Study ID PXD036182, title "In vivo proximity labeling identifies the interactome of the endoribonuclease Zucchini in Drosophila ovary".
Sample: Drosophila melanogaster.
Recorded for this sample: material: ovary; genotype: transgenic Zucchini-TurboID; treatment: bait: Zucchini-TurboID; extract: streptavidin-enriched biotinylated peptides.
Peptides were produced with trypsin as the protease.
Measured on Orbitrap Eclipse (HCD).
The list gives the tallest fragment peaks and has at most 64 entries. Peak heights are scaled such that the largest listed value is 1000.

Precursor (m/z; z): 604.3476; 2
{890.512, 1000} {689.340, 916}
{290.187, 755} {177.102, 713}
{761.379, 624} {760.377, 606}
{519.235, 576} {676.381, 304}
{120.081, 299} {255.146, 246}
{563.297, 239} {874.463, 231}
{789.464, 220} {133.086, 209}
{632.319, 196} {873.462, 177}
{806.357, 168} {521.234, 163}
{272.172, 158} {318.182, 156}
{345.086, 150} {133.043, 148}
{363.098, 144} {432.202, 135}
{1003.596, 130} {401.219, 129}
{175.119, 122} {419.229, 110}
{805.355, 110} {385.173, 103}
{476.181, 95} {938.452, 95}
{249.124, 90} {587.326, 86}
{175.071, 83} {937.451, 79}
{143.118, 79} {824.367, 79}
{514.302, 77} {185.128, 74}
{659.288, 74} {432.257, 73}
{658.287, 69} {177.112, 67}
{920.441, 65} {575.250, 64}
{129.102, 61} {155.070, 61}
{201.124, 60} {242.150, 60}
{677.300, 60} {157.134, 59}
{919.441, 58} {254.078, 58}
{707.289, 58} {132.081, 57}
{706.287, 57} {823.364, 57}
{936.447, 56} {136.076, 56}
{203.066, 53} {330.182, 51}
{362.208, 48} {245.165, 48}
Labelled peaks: F immonium at 120.081; y1 at 175.119; a1 at 177.102; a2 at 290.187; b2 at 318.182; y6-NH3(2+) at 330.182; b3-H2O at 401.219; b3 at 419.229; y4 at 432.257; b4-H2O at 514.302; y5 at 563.297; y6 at 676.381; y7 at 789.464; y8 at 890.512; y9 at 1003.596
Proposed peptide: [+57.0215]-FLTLLMASVR
P(correct): 80%
Next best: none
Measured neutral mass: 1206.681 Da